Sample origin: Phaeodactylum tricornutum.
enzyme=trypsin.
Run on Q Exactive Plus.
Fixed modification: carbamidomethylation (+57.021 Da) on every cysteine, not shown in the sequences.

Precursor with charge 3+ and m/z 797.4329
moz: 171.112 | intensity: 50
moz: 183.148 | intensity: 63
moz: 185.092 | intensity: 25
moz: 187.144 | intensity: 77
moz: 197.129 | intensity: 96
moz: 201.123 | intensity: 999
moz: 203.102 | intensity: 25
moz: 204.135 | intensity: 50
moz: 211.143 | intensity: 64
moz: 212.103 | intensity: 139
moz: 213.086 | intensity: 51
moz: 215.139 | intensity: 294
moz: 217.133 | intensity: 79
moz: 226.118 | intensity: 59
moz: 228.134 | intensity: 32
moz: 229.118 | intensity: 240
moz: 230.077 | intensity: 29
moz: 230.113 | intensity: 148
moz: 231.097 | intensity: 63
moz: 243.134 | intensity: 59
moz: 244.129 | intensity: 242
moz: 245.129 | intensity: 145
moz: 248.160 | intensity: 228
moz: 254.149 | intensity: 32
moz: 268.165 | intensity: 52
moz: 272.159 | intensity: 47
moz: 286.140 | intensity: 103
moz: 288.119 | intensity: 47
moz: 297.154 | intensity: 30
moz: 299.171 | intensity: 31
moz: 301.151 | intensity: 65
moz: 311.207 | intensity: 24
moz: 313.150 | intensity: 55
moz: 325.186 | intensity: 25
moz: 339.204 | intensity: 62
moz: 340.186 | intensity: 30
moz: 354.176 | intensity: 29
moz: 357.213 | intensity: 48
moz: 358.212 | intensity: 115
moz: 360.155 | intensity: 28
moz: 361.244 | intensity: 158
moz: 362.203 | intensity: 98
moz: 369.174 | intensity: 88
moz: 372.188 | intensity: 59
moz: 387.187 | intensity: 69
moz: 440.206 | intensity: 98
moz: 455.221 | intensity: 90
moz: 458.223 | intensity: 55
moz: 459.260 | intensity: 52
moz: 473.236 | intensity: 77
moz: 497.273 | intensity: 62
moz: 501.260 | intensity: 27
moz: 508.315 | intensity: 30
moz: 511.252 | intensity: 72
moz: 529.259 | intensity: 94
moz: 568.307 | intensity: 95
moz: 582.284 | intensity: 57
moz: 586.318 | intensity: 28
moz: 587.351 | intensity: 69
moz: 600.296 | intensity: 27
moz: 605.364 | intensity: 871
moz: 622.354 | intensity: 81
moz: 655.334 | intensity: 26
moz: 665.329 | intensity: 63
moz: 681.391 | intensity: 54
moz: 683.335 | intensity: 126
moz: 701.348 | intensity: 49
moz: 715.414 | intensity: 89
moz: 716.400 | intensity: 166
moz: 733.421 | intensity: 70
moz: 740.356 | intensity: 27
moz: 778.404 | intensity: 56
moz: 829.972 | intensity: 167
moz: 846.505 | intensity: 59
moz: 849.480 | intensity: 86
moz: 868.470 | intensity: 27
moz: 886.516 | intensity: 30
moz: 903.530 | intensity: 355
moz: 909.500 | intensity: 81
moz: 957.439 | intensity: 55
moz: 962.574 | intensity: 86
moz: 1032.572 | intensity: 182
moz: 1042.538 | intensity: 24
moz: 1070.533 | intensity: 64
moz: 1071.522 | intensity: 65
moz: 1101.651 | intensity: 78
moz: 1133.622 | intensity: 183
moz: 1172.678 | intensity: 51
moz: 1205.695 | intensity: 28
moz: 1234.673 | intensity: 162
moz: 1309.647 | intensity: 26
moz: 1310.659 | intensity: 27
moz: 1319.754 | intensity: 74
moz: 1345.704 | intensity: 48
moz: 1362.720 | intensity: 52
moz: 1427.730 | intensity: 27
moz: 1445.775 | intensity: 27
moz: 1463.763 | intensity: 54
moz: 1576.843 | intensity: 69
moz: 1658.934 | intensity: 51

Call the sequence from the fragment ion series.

The precursor ion (m/z 797.4329, charge 3+) has a neutral mass of 2389.277 Da.

The y ladder begins at 19.018 (water plus a proton) and is read from the C-terminus:
y2 248.160: +229.142 = a gap that could be K + T
y3 361.244: +113.084 = L/I
y4 508.315: +147.071 = F
y5 605.364: +97.049 = P
y6 733.421: +128.057 = Q
y7 846.505: +113.084 = L/I
y8 903.530: +57.025 = G
y9 1032.572: +129.042 = E
y10 1133.622: +101.050 = T
y11 1234.673: +101.051 = T
y12 1362.720: +128.047 = Q
y13 1463.763: +101.043 = T
y14 1576.843: +113.080 = L/I
Taking the last y ion from MH+ leaves 813.44 = a gap, left open

Series: b; read from: N-terminus; start: a proton (1.007):
b2 229.118: +228.111 = a gap that could be D + L/I, or E + V, or M + P
b3 286.140: +57.022 = G
b4 387.187: +101.047 = T
b5 458.223: +71.036 = A
b6 529.259: +71.036 = A
b7 600.296: +71.037 = A
b8 701.348: +101.052 = T

Joining the ladders at b 701.348 and y 1576.843: 113.10 = L/I

The steps fix [228.111 Da]GTAAATLLTQTTEGLQPFL[229.142 Da], where a mass stands for residues that they leave open. Leu and Ile weigh the same, so both are written L.

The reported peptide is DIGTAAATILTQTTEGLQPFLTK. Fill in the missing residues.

228.111: DI, 228.111 by calculation
229.142: TK, 229.143 by calculation
Whole peptide: calculated 2389.274 Da, measured 2389.277.

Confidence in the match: secure, 99%
Ion assignments: int(IG) 171.112; int(TT-H2O) 185.092; int(TI-CO) 187.144; int(TI-H2O) 197.129; a_2 201.123; int(TT) 203.102; int(TQ-H2O) 212.103; int(TE-H2O) 213.086; int(TI) 215.139; int(PF-CO) 217.133; int(QP) 226.118; b_2 229.118; int(TQ) 230.113; int(TE) 231.097; int(TAA) 244.129; int(PF) 245.129; y_2 248.160; int(IGT-H2O) 254.149; int(IGT) 272.159; b_3 286.140; int(TEG) 288.119; int(GLQ) 299.171; int(GTAA) 301.151; int(LQP) 339.204; int(AATI) 357.213; y_6-H2O^2 358.212; y_3 361.244; b_4-H2O 369.174; b_4 387.187; b_5-H2O 440.206; b_5 458.223; int(PFLT) 459.260; y_4 508.315; b_6-H2O 511.252; b_6 529.259; b_7-H2O 582.284; y_5-H2O 587.351; b_7 600.296; y_5 605.364; b_8-H2O 683.335; b_8 701.348; y_6-H2O 715.414; y_6-NH3 716.400; y_6 733.421; y_7 846.505; y_8-NH3 886.516; y_8 903.530; b_10-H2O 909.500; y_9 1032.572; y_10 1133.622; y_11 1234.673; y_12-NH3 1345.704; y_12 1362.720; y_13-H2O 1445.775; y_13 1463.763; y_14 1576.843